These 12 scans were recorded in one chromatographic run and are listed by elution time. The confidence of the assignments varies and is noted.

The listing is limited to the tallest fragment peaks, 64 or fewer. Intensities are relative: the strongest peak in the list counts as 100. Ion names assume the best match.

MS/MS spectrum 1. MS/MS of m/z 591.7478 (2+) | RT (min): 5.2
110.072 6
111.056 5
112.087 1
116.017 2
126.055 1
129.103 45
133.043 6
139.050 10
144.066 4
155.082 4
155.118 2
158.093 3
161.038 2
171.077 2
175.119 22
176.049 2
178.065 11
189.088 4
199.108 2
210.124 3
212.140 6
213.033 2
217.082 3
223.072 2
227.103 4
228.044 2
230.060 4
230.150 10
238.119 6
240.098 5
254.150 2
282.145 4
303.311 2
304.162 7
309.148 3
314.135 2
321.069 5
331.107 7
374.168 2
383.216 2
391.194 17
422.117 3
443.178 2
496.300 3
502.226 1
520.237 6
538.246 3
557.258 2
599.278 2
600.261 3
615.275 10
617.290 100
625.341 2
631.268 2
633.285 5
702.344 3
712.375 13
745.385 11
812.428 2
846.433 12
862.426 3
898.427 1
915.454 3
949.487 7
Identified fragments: nothing assigned
Sequences that fit: no reliable match
Precursor neutral mass: 1181.481 Da

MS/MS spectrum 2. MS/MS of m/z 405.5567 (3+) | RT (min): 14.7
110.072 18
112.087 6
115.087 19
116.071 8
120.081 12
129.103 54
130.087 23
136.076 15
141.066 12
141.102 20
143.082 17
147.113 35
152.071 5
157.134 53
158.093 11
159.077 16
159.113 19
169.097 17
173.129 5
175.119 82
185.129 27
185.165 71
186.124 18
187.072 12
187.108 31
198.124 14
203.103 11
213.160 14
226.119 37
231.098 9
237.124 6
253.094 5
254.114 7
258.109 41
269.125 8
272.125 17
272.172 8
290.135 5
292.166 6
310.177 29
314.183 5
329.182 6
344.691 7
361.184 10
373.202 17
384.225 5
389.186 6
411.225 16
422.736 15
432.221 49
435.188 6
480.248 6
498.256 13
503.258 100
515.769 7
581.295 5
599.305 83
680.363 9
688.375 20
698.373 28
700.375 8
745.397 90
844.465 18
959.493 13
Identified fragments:
175.119  y1
432.221  y4
503.258  y5
688.375  y6
344.691  y6++
745.397  y7
373.202  y7++
844.465  y8
422.736  y8++
959.493  y9
480.248  y9++
515.769  y10++
185.129  b2
158.093  y1-NH3
157.134  a2
258.109  int. AAD
272.125  int. DVG
314.183  int. GK[+57.0215]A
112.087  Imm-R-NH3
Sequences that fit:
  LAADVGK[+57.0215]AGAER - likely, 75%
Precursor neutral mass: 1213.648 Da

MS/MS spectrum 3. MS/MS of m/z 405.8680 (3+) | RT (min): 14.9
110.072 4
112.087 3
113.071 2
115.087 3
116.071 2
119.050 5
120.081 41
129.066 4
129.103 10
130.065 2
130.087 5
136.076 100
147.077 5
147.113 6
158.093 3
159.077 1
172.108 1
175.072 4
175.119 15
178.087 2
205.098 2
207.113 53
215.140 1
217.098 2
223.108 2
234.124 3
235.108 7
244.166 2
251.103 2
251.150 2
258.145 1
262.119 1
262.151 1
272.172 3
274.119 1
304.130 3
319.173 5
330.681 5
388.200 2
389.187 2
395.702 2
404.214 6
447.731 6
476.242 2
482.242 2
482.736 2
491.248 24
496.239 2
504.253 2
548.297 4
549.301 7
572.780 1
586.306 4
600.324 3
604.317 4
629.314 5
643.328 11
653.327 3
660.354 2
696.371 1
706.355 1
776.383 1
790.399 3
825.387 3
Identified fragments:
175.119  y1
262.151  y2
319.173  y3
660.354  y7
330.681  y7++
404.214  y8++
447.731  y9++
491.248  y10++
572.780  y11++
235.108  b2
158.093  y1-NH3
586.306  y6-NH3
643.328  y7-NH3
790.399  y8-NH3
395.702  y8-NH3++
482.242  y10-H2O++
482.736  y10-NH3++
217.098  b2-H2O
304.130  b3-H2O
207.113  a2
147.077  int. SS-CO
175.072  int. SS
205.098  int. FG
223.108  int. YS-CO
251.103  int. YS
262.119  int. FGG
112.087  Imm-R-NH3
120.081  Imm-F
136.076  Imm-Y
Sequences that fit:
  AYSSFGGGR[+14.0157]GSR - very likely, 85%
Modifications: methylation on R9 | Monoisotopic mass: 1214.5792 Da | Precursor neutral mass: 1214.582 Da

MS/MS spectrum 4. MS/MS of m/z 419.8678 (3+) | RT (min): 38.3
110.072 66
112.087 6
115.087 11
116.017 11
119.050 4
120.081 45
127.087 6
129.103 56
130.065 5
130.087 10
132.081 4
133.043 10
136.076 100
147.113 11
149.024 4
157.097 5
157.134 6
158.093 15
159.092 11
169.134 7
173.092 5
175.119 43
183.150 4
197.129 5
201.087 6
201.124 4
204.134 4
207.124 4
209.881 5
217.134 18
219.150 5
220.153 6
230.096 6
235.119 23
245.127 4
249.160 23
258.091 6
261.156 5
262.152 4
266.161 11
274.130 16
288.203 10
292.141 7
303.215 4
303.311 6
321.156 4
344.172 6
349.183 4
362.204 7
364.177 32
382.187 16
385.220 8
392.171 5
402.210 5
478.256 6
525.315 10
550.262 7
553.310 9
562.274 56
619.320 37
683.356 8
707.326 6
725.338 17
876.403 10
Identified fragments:
175.119  y1
619.320  y5
876.403  y7
235.119  b2
382.187  b3
158.093  y1-NH3
321.156  y2-NH3
364.177  b3-H2O
207.124  a2
217.134  int. PF-CO
230.096  int. PC[+57.0215]-CO
245.127  int. PF
258.091  int. PC[+57.0215]
110.072  Imm-H
112.087  Imm-R-NH3
120.081  Imm-F
133.043  Imm-C(cam)
136.076  Imm-Y
Sequences that fit:
  HPFPC[+57.0215]PT[-18.0106]TYR - long shot, 20%
  HPFPC[+57.0215]PTT[-18.0106]YR - long shot, 20%
Precursor neutral mass: 1256.582 Da

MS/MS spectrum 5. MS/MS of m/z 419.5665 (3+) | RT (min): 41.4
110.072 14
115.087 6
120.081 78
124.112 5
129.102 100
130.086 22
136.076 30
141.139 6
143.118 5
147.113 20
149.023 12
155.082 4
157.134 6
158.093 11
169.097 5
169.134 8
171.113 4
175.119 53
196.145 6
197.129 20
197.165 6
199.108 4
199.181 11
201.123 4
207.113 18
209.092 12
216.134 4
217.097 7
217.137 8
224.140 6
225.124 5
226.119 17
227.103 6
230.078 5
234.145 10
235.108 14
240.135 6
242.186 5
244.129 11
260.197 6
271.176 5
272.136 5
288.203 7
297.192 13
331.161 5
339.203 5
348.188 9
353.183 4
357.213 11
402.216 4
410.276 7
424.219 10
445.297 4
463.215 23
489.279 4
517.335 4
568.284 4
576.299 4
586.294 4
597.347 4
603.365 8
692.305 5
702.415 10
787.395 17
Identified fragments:
147.113  y1
234.145  y2
348.188  y3
463.215  y4
576.299  y5
787.395  y8
244.129  b2
357.213  b3
129.102  y1-H2O
130.086  y1-NH3
331.161  y3-NH3
226.119  b2-H2O
227.103  b2-NH3
339.203  b3-H2O
216.134  a2
Sequences that fit:
  DKILGAT[-18.0106]IDNSK - very likely, 85%
Modifications: dehydration on T7 | Monoisotopic mass: 1255.6772 Da | Precursor neutral mass: 1255.678 Da

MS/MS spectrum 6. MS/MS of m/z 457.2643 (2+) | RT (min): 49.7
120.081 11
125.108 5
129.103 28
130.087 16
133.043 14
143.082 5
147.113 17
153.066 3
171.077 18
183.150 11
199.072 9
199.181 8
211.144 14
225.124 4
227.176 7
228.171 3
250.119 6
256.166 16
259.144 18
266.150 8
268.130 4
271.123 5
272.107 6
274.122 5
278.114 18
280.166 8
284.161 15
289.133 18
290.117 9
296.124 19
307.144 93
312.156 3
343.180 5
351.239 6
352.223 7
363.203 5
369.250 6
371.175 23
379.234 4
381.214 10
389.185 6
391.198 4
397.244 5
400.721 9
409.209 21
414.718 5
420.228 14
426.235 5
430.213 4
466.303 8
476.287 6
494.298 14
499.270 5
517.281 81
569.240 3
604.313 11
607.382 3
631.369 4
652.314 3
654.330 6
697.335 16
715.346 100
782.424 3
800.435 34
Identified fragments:
147.113  y1
307.144  y2
420.228  y3
517.281  y4
259.144  y4++
604.313  y5
800.435  y7
400.721  y7++
227.176  b2
397.244  b4
494.298  b5
607.382  b6
129.103  y1-H2O
130.087  y1-NH3
289.133  y2-H2O
290.117  y2-NH3
499.270  y4-H2O
782.424  y7-H2O
379.234  b4-H2O
476.287  b5-H2O
199.181  a2
369.250  a4
466.303  a5
143.082  int. T[-18.0106]S-CO
153.066  int. T[-18.0106]S-H2O
171.077  int. T[-18.0106]S
183.150  int. PL-CO
211.144  int. PL
250.119  int. T[-18.0106]SP-H2O
266.150  int. LT[-18.0106]S-H2O
268.130  int. T[-18.0106]SP
274.122  int. LC[+57.0215]
284.161  int. LT[-18.0106]S
371.175  int. PLC[+57.0215]
381.214  int. LT[-18.0106]SP
133.043  Imm-C(cam)
Sequences that fit:
  ILT[-18.0106]SPLC[+57.0215]K - very likely, 90%
Modifications: dehydration on T3 and carbamidomethylation on C7 | Monoisotopic mass: 912.5103 Da | Precursor neutral mass: 912.514 Da

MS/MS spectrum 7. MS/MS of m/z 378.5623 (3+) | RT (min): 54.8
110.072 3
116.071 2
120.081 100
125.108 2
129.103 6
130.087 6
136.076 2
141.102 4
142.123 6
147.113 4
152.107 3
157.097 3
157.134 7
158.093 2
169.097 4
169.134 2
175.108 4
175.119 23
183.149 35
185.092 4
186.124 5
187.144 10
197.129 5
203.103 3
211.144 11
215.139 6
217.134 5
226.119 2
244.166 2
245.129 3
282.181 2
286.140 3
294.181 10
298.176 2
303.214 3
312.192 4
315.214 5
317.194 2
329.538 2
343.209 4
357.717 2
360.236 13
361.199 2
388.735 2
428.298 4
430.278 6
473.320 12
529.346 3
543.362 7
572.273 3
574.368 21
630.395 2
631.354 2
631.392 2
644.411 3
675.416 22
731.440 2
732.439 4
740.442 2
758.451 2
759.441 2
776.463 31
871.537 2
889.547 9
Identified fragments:
175.119  y1
360.236  y2
473.320  y3
574.368  y4
675.416  y5
776.463  y6
388.735  y6++
889.547  y7
329.538  y8+++
245.129  b2
158.093  y1-NH3
343.209  y2-NH3
758.451  y6-H2O
759.441  y6-NH3
871.537  y7-H2O
217.134  a2
175.108  int. TT-CO
183.149  int. PL-CO
185.092  int. TT-H2O
187.144  int. LT-CO
197.129  int. LT-H2O
203.103  int. TT
211.144  int. PL
215.139  int. LT
294.181  int. PLT-H2O
312.192  int. PLT
120.081  Imm-F
Sequences that fit:
  FPLTTTLK[+57.0215]R - likely, 75%
Precursor neutral mass: 1132.665 Da

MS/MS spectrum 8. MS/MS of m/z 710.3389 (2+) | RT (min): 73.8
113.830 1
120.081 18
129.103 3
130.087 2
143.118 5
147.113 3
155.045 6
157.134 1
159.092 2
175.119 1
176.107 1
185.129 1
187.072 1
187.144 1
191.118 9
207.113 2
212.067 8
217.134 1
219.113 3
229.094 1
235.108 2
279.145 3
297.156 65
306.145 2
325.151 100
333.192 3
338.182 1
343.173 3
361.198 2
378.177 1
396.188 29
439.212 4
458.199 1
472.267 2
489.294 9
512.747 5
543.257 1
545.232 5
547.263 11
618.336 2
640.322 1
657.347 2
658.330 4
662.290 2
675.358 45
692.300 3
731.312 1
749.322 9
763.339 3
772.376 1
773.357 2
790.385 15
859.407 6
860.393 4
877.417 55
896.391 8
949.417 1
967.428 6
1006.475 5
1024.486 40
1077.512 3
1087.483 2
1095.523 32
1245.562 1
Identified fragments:
147.113  y1
333.192  y2
489.294  y3
618.336  y4
675.358  y5
790.385  y6
877.417  y7
439.212  y7++
1024.486  y8
512.747  y8++
1095.523  y9
155.045  b2
212.067  b3
325.151  b4
396.188  b5
543.257  b6
1087.483  b11
129.103  y1-H2O
130.087  y1-NH3
472.267  y3-NH3
657.347  y5-H2O
658.330  y5-NH3
772.376  y6-H2O
773.357  y6-NH3
859.407  y7-H2O
860.393  y7-NH3
1006.475  y8-H2O
1077.512  y9-H2O
378.177  b5-H2O
297.156  a4
157.134  int. IA-CO
185.129  int. IA
187.072  int. GE
191.118  int. AF-CO
207.113  int. FS-CO
219.113  int. AF
235.108  int. FS
306.145  int. AFS
343.173  int. GER
458.199  int. DGER
120.081  Imm-F
159.092  Imm-W
Sequences that fit:
  GN[-17.0265]GIAFSDGERWK - likely, 70%
Precursor neutral mass: 1418.663 Da

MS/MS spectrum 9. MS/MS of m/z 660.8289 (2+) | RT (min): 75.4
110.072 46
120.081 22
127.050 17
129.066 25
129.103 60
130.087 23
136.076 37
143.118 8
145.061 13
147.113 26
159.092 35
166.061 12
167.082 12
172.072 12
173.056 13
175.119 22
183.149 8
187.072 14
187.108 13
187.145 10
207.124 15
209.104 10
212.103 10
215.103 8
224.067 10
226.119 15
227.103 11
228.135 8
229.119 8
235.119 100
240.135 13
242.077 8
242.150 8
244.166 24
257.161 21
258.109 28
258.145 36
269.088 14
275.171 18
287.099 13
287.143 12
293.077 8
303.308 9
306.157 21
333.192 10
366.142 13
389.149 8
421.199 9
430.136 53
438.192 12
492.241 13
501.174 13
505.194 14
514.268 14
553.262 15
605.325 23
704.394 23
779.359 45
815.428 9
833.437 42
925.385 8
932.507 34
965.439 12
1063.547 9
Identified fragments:
175.119  y1
492.241  y4
605.325  y5
704.394  y6
833.437  y7
932.507  y8
1063.547  y9
129.066  b2
258.109  b3
389.149  b4
815.428  y7-H2O
Sequences that fit:
  AGEMVEVLTSQ[+0.9840]R - very likely, 95%
Modifications: deamidation on Q11 | Monoisotopic mass: 1319.6391 Da | Precursor neutral mass: 1319.643 Da

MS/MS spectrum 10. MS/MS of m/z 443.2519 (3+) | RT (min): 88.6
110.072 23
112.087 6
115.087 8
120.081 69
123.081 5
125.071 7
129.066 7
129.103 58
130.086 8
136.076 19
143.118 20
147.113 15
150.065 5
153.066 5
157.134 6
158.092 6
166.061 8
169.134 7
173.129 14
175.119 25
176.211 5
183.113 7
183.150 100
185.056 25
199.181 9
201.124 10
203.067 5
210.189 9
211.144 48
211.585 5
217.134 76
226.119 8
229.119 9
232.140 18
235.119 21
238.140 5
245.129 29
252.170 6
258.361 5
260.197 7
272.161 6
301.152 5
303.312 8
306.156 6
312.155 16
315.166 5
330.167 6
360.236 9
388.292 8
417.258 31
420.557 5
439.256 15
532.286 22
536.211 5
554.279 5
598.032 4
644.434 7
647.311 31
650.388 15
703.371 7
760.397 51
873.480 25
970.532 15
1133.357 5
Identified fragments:
175.119  y1
232.140  y2
417.258  y3
532.286  y4
647.311  y5
760.397  y6
873.480  y7
970.532  y8
211.144  b2
158.092  y1-NH3
183.150  a2
201.124  int. ID-CO
217.134  int. PF-CO
229.119  int. ID
245.129  int. PF
301.152  int. DK[+57.0215]
439.256  int. PIID
554.279  int. PIIDD
112.087  Imm-R-NH3
120.081  Imm-F
Sequences that fit:
  LPFPIIDDK[+57.0215]GR - likely, 75%
Precursor neutral mass: 1326.734 Da

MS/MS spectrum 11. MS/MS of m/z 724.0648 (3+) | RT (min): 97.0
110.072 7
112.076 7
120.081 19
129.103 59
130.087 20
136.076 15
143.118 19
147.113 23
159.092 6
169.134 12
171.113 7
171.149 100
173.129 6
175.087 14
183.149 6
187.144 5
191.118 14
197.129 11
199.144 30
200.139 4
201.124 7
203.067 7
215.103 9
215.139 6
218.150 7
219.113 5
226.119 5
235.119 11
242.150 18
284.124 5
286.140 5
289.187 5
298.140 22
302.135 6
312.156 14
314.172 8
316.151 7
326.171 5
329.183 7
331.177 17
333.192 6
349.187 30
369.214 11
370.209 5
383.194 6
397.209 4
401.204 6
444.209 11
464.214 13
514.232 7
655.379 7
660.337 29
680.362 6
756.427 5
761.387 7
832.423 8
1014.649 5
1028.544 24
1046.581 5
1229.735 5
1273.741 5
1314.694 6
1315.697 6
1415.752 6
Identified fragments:
147.113  y1
349.187  y2
464.214  y3
660.337  y5
761.387  y6
832.423  y7
1028.544  y9
1415.752  y13
199.144  b2
314.172  b3
401.204  b4
129.103  y1-H2O
130.087  y1-NH3
331.177  y2-H2O
383.194  b4-H2O
171.149  a2
143.118  int. VA-CO
169.134  int. PV-CO
171.113  int. VA
173.129  int. SL-CO
187.144  int. LT-CO
197.129  int. PV
201.124  int. SL
203.067  int. DS
215.103  int. VD
215.139  int. LT
242.150  int. LQ
284.124  int. VDS-H2O
298.140  int. DSL-H2O
302.135  int. VDS
312.156  int. PVD
316.151  int. DSL
329.183  int. SLQ
369.214  int. PVAT
444.209  int. DSLQ
514.232  int. PVDW[+15.9949]
159.092  Imm-W
Sequences that fit:
  VVDSLQLTGTKPVATPVDW[+15.9949]K - likely, 75%
Precursor neutral mass: 2169.173 Da

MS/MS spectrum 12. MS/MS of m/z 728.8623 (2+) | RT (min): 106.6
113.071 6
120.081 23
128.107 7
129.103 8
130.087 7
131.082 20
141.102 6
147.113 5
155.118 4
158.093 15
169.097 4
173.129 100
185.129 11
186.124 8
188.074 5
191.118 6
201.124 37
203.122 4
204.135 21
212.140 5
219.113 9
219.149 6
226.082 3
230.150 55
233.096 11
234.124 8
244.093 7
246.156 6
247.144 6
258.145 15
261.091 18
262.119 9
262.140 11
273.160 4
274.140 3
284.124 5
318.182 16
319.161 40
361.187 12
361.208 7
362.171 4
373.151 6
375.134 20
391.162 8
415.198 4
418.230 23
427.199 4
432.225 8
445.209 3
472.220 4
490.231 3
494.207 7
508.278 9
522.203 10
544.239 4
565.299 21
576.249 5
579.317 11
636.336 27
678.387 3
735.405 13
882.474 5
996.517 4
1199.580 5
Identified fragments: nothing assigned
Sequences that fit: unassigned
Precursor neutral mass: 1455.710 Da

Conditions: Source species: Mus musculus. Sample conditions: strain: C57BL/6J; material: isolated lung alveolar type 2 cells; genotype: Sftpc I73T knock-in (I73T/CreERT). Digestion of the proteins employed trypsin. Acquisition details: instrument Q Exactive HF, fragmentation HCD.